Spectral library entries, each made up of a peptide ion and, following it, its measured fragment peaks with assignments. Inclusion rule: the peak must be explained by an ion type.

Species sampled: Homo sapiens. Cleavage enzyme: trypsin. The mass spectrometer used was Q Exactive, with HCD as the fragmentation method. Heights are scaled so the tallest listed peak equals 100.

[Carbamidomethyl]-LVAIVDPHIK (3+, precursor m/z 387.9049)
[
84.081, int 20 [immonium K-NH3]
86.097, int 100 [immonium L/I]
88.040, int 5 [immonium D]
110.072, int 6 [immonium H]
129.102, int 26 [y1-H2O]
130.086, int 7 [y1-NH3]
143.118, int 47 [a1]
147.113, int 10 [y1]
157.134, int 19 [int(AI-CO)]
171.113, int 4 [b1]
185.128, int 5 [int(AI)]
235.119, int 16 [int(PH)]
242.186, int 17 [a2]
247.658, int 9 [y4(2+)]
251.150, int 6 [int(HI)]
260.197, int 5 [y2]
270.181, int 7 [b2]
341.218, int 8 [b3]
397.255, int 5 [y3]
494.308, int 20 [y4]
708.404, int 4 [y6]
]
P(correct): 85%